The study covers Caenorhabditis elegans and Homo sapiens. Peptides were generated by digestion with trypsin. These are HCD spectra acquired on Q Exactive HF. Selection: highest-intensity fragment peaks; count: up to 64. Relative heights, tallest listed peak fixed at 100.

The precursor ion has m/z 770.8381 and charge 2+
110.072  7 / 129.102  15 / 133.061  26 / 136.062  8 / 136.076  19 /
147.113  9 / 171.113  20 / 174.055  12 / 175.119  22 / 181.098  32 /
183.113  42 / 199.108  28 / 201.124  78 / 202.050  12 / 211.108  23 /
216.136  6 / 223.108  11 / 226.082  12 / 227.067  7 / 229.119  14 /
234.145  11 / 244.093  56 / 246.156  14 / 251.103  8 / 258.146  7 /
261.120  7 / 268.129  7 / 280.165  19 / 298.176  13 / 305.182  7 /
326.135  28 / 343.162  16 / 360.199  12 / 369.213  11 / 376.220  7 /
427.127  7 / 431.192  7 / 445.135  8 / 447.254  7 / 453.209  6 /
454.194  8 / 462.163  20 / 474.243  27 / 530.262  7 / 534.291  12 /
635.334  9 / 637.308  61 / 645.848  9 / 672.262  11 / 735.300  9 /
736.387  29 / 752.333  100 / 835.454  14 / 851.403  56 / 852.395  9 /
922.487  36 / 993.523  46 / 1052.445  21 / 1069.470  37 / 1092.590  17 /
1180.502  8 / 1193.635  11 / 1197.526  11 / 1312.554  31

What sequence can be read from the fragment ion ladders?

Neutral precursor mass: 1539.662 Da, from m/z 770.8381 at charge 2+.

y ladder (C-terminus first), start = water + proton (19.018):
y1 175.119: +156.101 = R
y2 246.156: +71.037 = A
y3 360.199: +114.043 = N
y4 474.243: +114.044 = N
y5 637.308: +163.065 = Y
y6 752.333: +115.025 = D
y7 851.403: +99.070 = V
y? 1069.470: +218.067 = a gap, perhaps A + M(+15.99), or M + S
y? 1197.526: +128.056 = Q
y? 1312.554: +115.028 = D
How far from the last y ion to MH+? 228.11 = a gap, perhaps D + L/I, or E + V

These steps get as far as [gap 228.11]DQ[gap 218.067]VDYNNAR, leaving the gaps open.

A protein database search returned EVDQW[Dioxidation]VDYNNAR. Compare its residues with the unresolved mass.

228.11 = EV (calculated 228.111)
218.067 = W[Dioxidation] (calculated 218.069)
Peptide mass: 1539.659 Da (calculated).

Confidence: 90%
Ions assigned:
136.076  Y immonium
175.119  y1
201.124  a2
211.108  b2-18
229.119  b2
244.093  int(DQ)
246.156  y2
326.135  b3-18
343.162  int(VDQ)
360.199  y3
454.194  b4-18
462.163  int(DQW[Dioxidation])
474.243  y4
637.308  y5
672.262  b5-18
735.300  y6-17
752.333  y6
851.403  y7
1052.445  y8-17
1069.470  y8
1180.502  y9-17
1197.526  y9
1312.554  y10